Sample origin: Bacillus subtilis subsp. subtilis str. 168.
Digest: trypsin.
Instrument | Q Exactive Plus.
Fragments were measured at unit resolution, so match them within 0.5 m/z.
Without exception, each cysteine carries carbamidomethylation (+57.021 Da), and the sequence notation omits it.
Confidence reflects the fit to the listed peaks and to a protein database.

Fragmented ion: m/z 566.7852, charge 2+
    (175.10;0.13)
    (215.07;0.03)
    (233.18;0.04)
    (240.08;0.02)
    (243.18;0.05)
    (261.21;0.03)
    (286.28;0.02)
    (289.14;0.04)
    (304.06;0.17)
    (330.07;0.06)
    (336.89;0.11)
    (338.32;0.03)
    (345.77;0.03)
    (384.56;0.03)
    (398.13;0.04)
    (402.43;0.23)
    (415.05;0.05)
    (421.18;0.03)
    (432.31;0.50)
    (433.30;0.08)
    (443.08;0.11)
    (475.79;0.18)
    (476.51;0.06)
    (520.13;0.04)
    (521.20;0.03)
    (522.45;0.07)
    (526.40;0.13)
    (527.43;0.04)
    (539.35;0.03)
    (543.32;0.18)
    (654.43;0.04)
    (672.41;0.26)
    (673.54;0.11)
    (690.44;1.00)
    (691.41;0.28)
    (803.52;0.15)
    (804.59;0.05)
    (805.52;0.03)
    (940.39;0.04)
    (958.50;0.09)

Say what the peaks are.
[(175.10, "y1"), (304.06, "y2"), (432.31, "y3"), (690.44, "y5"), (345.77, "y5++"), (803.52, "y6"), (402.43, "y6++"), (475.79, "y7++"), (330.07, "b3"), (443.08, "b4"), (958.50, "b8"), (286.28, "y2-H2O"), (543.32, "y4-H2O"), (672.41, "y5-H2O"), (336.89, "y5-H2O++"), (940.39, "b8-H2O"), (433.30, "y3 isotope"), (673.54, "y5-H2O isotope"), (691.41, "y5 isotope"), (804.59, "y6 isotope")]

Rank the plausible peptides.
{"(pyro)-QAFLEEKER": "almost certain, 99%"}

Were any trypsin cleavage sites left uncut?
1, located after K7.

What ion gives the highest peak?
The ion y5 gives the peak at m/z 690.44; it corresponds to the last 5 residues (EEKER), charge 1+.

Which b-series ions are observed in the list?
b3, b4 and b8.

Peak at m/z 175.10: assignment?
The ion at m/z 175.10 is y1, corresponding to the last residue (R), charge 1+.